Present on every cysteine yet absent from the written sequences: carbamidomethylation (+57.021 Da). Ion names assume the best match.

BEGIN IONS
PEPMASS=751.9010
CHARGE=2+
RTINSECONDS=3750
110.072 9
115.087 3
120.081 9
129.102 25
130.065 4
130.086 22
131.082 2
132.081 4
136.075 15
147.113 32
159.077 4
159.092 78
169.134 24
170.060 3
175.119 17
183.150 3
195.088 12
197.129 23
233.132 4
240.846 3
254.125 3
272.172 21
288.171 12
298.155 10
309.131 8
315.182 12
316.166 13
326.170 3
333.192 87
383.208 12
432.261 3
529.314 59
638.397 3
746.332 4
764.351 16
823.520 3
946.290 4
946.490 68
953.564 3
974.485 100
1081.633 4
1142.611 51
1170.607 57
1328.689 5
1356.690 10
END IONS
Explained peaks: 974.49 is b8, 333.19 is y2, 159.09 is immonium W, 946.49 is a8, 529.31 is y4, 1170.61 is b10, 1142.61 is a10, 147.11 is y1, 129.10 is y1-H2O, 169.13 is internal PV-CO, 197.13 is internal PV, 130.09 is y1-NH3, 764.35 is b6, 136.08 is immonium Y, 316.17 is y2-NH3, 315.18 is y2-H2O, 383.21 is internal PVW, 1356.69 is b11, 1328.69 is a11, 746.33 is b6-H2O, 254.13 is b2-NH3, 432.26 is y3
Candidate peptides: {"NRYWGSPIPVWK": "probable, 90%"}
Mods: none
Precursor error: +2.9 ppm
Stretches of unproven order: N1-S6, P7-I8

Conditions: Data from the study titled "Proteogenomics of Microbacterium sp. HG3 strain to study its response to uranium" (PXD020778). The sample was prepared from Microbacterium sp. Conditions of this sample: strain: HG3. The digesting enzyme was trypsin. Recorded on Q Exactive HF.